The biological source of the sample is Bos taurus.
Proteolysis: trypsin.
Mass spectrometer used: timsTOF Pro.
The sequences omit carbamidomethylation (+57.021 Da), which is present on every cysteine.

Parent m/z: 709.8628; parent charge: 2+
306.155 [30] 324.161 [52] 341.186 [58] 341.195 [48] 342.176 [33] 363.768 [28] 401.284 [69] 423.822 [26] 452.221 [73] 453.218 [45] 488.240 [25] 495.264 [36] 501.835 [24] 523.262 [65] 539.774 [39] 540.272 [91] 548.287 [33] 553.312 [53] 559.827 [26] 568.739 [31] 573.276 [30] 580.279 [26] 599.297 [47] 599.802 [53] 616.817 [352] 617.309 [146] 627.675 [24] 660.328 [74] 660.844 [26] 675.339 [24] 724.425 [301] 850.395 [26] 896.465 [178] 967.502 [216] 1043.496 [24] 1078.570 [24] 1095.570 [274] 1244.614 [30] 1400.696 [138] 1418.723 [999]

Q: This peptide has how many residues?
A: A total of 12 residues.

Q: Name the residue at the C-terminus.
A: R = arginine.

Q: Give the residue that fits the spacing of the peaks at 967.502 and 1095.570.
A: The peaks are 128.068 apart, matching glutamine (Q) with residue mass 128.059.

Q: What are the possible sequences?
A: VSHQAGDHWLIR (confidence 99%)

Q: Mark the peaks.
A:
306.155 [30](b3-H2O+) 324.161 [52](b3+) 341.186 [58](unknown) 341.195 [48](unknown) 342.176 [33](unknown) 363.768 [28](unknown) 401.284 [69](y3+) 423.822 [26](unknown) 452.221 [73](b4+) 453.218 [45](unknown) 488.240 [25](unknown) 495.264 [36](a5+) 501.835 [24](unknown) 523.262 [65](b5+) 539.774 [39](y9-NH3++) 540.272 [91](unknown) 548.287 [33](y9++) 553.312 [53](unknown) 559.827 [26](unknown) 568.739 [31](unknown) 573.276 [30](unknown) 580.279 [26](b6+) 599.297 [47](unknown) 599.802 [53](unknown) 616.817 [352](y10++) 617.309 [146](unknown) 627.675 [24](unknown) 660.328 [74](y11++) 660.844 [26](unknown) 675.339 [24](unknown) 724.425 [301](y5+) 850.395 [26](unknown) 896.465 [178](y7+) 967.502 [216](y8+) 1043.496 [24](unknown) 1078.570 [24](unknown) 1095.570 [274](y9+) 1244.614 [30](b11+) 1400.696 [138](unknown) 1418.723 [999](precursor+)

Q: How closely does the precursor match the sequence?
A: Referenced to the computed m/z of 709.8680, the error is -7.3 ppm.

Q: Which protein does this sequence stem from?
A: Major vault protein (MVP, Q3SYU9), residues 349 to 360.

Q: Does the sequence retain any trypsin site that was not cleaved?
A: No missed cleavages.